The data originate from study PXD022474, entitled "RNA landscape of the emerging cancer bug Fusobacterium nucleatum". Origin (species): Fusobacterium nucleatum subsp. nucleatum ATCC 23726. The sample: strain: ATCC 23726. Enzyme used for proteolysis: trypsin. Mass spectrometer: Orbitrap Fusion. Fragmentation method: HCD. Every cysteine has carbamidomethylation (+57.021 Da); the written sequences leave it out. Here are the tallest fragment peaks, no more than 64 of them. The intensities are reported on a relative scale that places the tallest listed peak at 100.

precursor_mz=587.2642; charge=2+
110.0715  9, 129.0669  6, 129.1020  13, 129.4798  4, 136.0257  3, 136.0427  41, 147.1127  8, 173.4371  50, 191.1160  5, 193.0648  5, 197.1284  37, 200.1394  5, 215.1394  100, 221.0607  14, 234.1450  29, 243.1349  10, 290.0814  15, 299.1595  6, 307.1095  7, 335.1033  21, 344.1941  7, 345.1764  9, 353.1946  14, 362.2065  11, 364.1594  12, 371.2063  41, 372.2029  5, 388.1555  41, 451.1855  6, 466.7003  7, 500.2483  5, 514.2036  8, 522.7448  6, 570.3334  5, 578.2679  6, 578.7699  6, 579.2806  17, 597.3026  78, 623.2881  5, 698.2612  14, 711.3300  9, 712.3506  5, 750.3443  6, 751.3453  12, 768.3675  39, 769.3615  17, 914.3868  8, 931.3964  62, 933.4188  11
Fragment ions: 147.11 (y1 +K), 234.15 (y2 +S), 371.21 (y3 +H), 500.25 (y4 +E), 597.30 (y5 +P), 768.37 (y7 +GN), 931.40 (y8 +M[Dioxidation]), 522.74 (y9²⁺ +I), 243.13 (b2 +EI), 129.10 (y1-H2O), 353.19 (y3-H2O), 751.35 (y7-NH3), 388.16 (b3-H2O), 215.14 (a2), 578.27 (p-H2O²⁺), 193.06 (internal M[Dioxidation]G-CO), 221.06 (internal M[Dioxidation]G), 335.10 (internal M[Dioxidation]GN), 110.07 (immonium H), 578.77 (p-H2O²⁺+i)
Peptide matches:
1. EIM[Dioxidation]GNPEHSK (confidence 90%)
Modified residues: dioxidation on M3
Error: +0.6 ppm
Bonds covered: 8 of 9
Protein match: Acetate kinase (ackA, Q8RED7)
Location: 194-203
Taxon: Fusobacterium nucleatum
Precursor neutral mass: 1172.514 Da
Residues the ladder does not order: G4-N5